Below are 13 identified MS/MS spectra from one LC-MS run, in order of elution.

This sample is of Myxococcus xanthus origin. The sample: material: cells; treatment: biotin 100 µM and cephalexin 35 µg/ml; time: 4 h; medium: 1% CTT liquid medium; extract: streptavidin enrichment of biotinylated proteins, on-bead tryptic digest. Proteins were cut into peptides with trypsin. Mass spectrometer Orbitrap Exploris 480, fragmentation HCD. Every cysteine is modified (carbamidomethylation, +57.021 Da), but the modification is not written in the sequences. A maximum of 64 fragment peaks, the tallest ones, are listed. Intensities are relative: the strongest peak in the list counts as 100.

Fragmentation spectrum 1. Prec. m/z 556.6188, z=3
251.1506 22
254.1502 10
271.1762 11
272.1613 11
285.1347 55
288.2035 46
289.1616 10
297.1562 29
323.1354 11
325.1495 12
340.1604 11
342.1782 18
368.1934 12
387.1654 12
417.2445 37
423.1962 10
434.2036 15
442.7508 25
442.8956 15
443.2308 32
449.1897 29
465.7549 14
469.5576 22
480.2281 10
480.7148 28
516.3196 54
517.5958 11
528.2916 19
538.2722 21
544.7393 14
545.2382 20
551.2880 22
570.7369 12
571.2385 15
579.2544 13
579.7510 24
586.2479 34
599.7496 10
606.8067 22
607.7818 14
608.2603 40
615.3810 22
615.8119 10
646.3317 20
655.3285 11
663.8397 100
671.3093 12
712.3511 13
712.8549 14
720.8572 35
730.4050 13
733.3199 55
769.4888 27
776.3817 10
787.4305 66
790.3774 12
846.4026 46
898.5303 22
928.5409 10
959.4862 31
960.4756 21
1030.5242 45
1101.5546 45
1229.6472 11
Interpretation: VQNPQAALLFHCGGR 0.99
Labelled peaks: 289.16 y3 | 297.16 internal PQA | 325.15 b3-NH3 | 340.16 internal QNP | 342.18 b3 | 368.19 internal PQAA | 442.90 y12 3+ | 449.19 y4 | 551.29 y10 2+ | 586.25 y5 | 606.81 y11-NH3 2+ | 655.33 y12-NH3 2+ | 663.84 y12 2+ | 712.35 y13-NH3 2+ | 712.85 y13-NH3 2+ M+1 | 720.86 y13 2+ | 733.32 y6 | 776.38 y14-NH3 2+ | 846.40 y7 | 959.49 y8 | 1030.52 y9 | 1101.55 y10

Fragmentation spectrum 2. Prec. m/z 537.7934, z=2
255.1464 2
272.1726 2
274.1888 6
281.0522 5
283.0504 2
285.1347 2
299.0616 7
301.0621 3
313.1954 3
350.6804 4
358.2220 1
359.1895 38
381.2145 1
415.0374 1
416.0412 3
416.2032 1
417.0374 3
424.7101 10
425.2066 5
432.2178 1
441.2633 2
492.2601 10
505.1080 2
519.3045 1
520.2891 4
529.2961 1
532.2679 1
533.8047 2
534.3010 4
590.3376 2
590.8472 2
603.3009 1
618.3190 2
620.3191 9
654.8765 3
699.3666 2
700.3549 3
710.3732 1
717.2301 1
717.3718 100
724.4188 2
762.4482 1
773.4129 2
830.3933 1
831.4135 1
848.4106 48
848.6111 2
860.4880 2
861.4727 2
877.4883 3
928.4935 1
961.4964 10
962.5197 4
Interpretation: ILMPQSMVR 0.99
Labelled peaks: 274.19 y2 | 350.68 y6-NH3 2+ | 359.19 y6 2+ | 424.71 y7 2+ | 492.26 y4 | 620.32 y5 | 699.37 y6-H2O | 717.37 y6 | 848.41 y7 | 961.50 y8

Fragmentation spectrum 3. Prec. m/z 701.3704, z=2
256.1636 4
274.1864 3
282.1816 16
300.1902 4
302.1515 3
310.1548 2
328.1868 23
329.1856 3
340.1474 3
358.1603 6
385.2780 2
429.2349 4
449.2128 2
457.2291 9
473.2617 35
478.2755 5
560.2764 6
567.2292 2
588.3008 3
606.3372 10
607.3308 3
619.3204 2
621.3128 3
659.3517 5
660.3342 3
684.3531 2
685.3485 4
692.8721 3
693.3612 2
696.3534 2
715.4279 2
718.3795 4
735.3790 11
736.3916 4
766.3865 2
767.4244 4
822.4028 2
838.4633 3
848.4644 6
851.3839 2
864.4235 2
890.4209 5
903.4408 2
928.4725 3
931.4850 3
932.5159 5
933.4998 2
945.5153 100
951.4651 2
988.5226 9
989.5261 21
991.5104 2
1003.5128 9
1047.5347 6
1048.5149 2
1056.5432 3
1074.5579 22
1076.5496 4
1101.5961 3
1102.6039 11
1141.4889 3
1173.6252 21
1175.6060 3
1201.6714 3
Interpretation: VEVEPLEQGFVR 0.99
Labelled peaks: 274.19 y2 | 300.19 a3 | 328.19 b3 | 340.15 internal EVE-H2O | 358.16 internal EVE | 429.23 a4 | 457.23 b4 | 473.26 y8 2+ | 478.28 y4 | 606.34 y5 | 735.38 y6 | 848.46 y7 | 945.52 y8 | 1056.54 y9-H2O | 1074.56 y9 | 1173.63 y10

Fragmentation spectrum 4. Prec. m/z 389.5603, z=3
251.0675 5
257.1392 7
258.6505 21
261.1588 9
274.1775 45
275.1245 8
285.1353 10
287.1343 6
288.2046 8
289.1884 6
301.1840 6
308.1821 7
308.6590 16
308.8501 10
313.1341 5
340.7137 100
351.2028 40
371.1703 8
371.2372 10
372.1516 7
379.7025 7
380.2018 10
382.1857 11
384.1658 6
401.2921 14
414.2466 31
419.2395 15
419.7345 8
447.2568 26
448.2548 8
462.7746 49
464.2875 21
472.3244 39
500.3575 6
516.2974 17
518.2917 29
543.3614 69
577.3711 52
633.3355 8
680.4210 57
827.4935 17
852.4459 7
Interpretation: LEPFHAALLR 0.99
Labelled peaks: 257.14 internal FH-CO | 285.14 internal FH | 288.20 y2 | 308.85 y8 3+ | 340.71 y6 2+ | 382.19 internal PFH | 414.25 y7 2+ | 462.77 y8 2+ | 472.32 y4 | 518.29 y9-H2O 2+ | 543.36 y5 | 680.42 y6 | 827.49 y7

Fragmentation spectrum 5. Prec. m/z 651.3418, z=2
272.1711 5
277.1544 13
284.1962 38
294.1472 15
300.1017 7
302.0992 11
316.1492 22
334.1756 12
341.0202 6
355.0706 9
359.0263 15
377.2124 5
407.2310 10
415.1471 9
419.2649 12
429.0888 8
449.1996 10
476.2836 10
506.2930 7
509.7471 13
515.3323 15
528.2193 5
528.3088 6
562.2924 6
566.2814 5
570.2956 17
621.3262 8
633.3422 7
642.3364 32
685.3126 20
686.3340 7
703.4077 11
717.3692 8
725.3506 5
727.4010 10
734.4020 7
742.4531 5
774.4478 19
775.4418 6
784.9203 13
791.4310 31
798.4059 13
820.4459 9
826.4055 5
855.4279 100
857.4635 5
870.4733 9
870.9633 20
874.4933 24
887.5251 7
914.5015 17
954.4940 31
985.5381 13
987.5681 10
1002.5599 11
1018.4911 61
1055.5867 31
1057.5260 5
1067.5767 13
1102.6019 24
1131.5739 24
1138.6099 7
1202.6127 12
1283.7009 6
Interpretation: [Acetyl]-ADADLANIVTTR 0.90
Labelled peaks: 377.21 y3 | 415.15 b4 | 476.28 y4 | 642.34 p-H2O 2+ | 703.41 y6 | 774.45 y7 | 798.41 a8 | 826.41 b8 | 887.53 y8 | 985.54 y9-NH3 | 1002.56 y9 | 1055.59 y10-H2O

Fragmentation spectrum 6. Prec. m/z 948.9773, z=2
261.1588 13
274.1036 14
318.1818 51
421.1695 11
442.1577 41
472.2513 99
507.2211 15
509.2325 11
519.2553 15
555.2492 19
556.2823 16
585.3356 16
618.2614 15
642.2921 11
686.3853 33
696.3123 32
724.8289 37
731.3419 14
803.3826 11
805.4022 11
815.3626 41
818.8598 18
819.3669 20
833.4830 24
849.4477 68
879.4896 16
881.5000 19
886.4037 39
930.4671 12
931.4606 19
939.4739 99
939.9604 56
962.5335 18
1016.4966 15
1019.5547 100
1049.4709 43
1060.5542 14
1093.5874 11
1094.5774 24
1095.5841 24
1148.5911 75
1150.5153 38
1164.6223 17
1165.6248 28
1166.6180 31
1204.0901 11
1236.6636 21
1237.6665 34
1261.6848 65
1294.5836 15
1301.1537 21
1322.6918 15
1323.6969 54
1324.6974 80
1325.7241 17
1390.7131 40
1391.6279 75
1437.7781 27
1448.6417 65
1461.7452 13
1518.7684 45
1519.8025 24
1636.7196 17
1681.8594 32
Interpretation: SQYGAELEGLYTLPAER 0.90
Labelled peaks: 421.17 internal YGAE | 472.25 y4 | 507.22 b5 | 585.34 y5 | 686.39 y6 | 731.34 b7-H2O | 849.45 y7 | 939.96 p-H2O 2+ | 962.53 y8 | 1019.55 y9 | 1148.59 y10 | 1261.68 y11 | 1294.58 b12-H2O | 1390.71 y12 | 1461.75 y13 | 1518.77 y14 | 1681.86 y15

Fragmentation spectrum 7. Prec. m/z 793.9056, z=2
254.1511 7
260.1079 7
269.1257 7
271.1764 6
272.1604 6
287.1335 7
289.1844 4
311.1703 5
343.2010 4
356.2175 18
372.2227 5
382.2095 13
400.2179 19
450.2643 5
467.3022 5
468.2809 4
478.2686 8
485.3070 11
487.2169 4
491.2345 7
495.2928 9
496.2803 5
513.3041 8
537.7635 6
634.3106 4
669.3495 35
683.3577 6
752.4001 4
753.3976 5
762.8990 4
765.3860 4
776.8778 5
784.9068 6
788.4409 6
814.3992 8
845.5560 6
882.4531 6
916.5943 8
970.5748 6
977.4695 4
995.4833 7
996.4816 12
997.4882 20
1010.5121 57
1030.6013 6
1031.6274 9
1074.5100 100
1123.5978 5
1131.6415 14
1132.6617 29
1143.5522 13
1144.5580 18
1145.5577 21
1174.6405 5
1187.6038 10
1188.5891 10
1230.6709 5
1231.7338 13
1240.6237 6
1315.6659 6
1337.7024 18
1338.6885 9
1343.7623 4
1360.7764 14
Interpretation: LGTQLPYMFIM[Oxidation]TR 0.95
Labelled peaks: 254.15 b3-H2O | 272.16 b3 | 343.20 internal TQL | 382.21 b4-H2O | 400.22 b4 | 485.31 a5 | 495.29 b5-H2O | 496.28 b5-NH3 | 513.30 b5 | 537.76 y8 2+ | 683.36 y5 | 784.91 p-H2O 2+ | 814.40 y6 | 977.47 y7 | 1010.51 y8-CH4SO | 1074.51 y8 | 1123.60 y9-CH4SO | 1187.60 y9 | 1315.67 y10

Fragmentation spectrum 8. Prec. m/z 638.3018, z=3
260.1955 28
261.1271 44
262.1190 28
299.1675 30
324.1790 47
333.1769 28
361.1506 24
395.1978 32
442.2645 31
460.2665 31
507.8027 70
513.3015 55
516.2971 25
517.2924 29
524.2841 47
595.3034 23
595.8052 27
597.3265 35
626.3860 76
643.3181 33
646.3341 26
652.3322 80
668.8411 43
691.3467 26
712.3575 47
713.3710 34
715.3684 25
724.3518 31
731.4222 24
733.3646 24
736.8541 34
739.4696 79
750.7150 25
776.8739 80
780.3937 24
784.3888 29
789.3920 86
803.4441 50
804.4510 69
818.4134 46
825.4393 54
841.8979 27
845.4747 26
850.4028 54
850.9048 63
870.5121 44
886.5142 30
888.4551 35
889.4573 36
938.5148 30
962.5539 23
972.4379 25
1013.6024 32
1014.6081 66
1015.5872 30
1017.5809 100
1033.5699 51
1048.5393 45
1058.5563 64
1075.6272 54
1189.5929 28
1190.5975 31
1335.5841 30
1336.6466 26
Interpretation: NVM[Oxidation]SEFMGLVHGVYDAK 0.99
Labelled peaks: 333.18 y3 | 361.15 b3 | 395.20 y7 2+ | 595.30 y5 | 652.33 y6 | 668.84 y12 2+ | 724.35 y13-H2O 2+ | 733.36 y13 2+ | 776.87 y14 2+ | 789.39 y7 | 841.90 y15-NH3 2+ | 850.40 y15 2+ | 850.90 y15 2+ M+1 | 888.46 y8 | 889.46 y8 M+1 | 1058.56 y10 | 1189.59 y11 | 1190.60 y11 M+1 | 1336.65 y12

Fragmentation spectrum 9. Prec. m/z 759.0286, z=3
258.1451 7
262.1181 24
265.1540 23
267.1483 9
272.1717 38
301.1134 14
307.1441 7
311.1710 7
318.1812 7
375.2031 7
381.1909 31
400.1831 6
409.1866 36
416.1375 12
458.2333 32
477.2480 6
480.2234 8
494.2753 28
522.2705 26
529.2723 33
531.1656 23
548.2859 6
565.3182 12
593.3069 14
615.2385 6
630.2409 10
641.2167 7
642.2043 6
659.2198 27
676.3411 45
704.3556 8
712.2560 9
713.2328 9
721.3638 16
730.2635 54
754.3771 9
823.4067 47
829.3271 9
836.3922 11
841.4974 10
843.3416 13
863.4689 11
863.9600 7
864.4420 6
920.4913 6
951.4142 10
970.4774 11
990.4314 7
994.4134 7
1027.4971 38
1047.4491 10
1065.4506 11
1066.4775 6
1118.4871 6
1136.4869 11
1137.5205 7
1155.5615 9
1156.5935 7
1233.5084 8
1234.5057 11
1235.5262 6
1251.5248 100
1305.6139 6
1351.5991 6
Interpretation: AVSAEGGSLFNSQGFFFAGEPR 0.90
Labelled peaks: 258.15 b3 | 272.17 y2 | 311.17 b4-H2O | 375.20 internal LFN | 480.22 internal QGFF | 529.27 y5 | 676.34 y6 | 754.38 b9-H2O | 823.41 y7 | 970.48 y8 | 1027.50 y9 | 1155.56 y10 | 1305.61 b14

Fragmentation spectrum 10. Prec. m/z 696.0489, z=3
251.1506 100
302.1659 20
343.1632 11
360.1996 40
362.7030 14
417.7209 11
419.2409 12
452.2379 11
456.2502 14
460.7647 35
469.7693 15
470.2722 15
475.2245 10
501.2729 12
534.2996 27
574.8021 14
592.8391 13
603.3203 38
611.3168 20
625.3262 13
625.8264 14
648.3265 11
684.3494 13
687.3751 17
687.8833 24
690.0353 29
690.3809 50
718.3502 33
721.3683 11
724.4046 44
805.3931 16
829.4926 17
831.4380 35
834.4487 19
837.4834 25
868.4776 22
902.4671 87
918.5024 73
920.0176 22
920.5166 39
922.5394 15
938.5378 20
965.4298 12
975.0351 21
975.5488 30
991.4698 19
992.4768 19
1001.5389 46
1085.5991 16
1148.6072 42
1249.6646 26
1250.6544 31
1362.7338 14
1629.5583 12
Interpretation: HLTTSALLTFVAIDKDGQR 0.99
Labelled peaks: 251.15 b2 | 302.17 y5 2+ | 360.20 y3 | 362.70 b7 2+ | 419.24 b8 2+ | 460.76 b9-H2O 2+ | 469.77 b9 2+ | 470.27 b9 2+ M+1 | 475.22 y4 | 501.27 y9 2+ | 534.30 b10-H2O 2+ | 574.80 y10 2+ | 592.84 b11 2+ | 603.32 y5 | 611.32 b6 | 625.33 y11 2+ | 625.83 y11 2+ M+1 | 690.04 p-H2O 3+ | 690.38 p-NH3 3+ | 718.35 y6 | 724.40 b7 | 831.44 y7 | 837.48 b8 | 902.47 y8 | 918.50 y17 2+ | 920.52 b9-H2O | 938.54 b9 | 975.04 y18 2+ | 1001.54 y9 | 1085.60 b10 | 1148.61 y10 | 1249.66 y11 | 1362.73 y12

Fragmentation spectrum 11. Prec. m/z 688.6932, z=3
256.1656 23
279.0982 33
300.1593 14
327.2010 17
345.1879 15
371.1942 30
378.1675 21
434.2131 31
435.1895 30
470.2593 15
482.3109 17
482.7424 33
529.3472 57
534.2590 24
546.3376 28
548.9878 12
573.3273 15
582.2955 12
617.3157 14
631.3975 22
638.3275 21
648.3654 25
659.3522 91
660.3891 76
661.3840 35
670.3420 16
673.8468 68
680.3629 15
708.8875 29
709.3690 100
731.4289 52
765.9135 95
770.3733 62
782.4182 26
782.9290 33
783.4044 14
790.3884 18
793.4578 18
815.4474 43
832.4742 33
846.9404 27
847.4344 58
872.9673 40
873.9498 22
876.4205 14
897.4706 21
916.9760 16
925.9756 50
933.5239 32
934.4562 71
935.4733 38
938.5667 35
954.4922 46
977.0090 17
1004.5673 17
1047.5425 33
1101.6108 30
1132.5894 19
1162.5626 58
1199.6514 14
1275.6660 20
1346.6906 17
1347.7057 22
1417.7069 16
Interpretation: GVYDVLAALDLSGEDAATRK 0.99
Labelled peaks: 256.17 internal LAA | 371.19 internal AALD | 378.17 internal VYD | 435.19 b4 | 534.26 b5 | 546.34 y5 | 638.33 y12 2+ | 673.85 y13 2+ | 709.37 y14 2+ | 765.91 y15 2+ | 815.45 y16 2+ | 847.43 y8 | 872.97 y17 2+ | 934.46 y9 | 954.49 y18 2+ | 1047.54 y10 | 1162.56 y11 | 1199.65 b12-H2O | 1275.67 y12 | 1346.69 y13 | 1417.71 y14

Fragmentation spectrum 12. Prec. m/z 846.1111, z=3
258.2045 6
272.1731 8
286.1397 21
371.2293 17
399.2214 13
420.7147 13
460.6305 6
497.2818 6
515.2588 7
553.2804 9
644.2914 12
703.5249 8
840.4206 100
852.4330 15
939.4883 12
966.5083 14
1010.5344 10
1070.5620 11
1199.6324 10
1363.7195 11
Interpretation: LDGIPPQMVLGELYAVPVEGGEPR 0.90
Labelled peaks: 272.17 y2 | 286.14 b3 | 371.23 a4 | 399.22 b4 | 420.71 y8 2+ | 515.26 y5 | 553.28 internal PPQMV | 644.29 y6 | 840.42 y8 | 852.43 b8 | 939.49 y9 | 1010.53 y10 | 1363.72 b13

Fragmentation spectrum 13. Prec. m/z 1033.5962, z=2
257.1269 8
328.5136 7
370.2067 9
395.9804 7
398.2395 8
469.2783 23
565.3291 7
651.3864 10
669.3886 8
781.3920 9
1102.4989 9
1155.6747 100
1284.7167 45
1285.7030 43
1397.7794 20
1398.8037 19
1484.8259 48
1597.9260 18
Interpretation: VLNAALSLEPTSAEVVALLR 0.90
Labelled peaks: 257.13 internal NAA | 370.21 internal LNAA | 398.24 b4 | 469.28 b5 | 565.33 b6-NH3 | 651.39 b7-H2O | 669.39 b7 | 1155.67 y11 | 1284.72 y12 | 1397.78 y13 | 1484.83 y14 | 1597.93 y15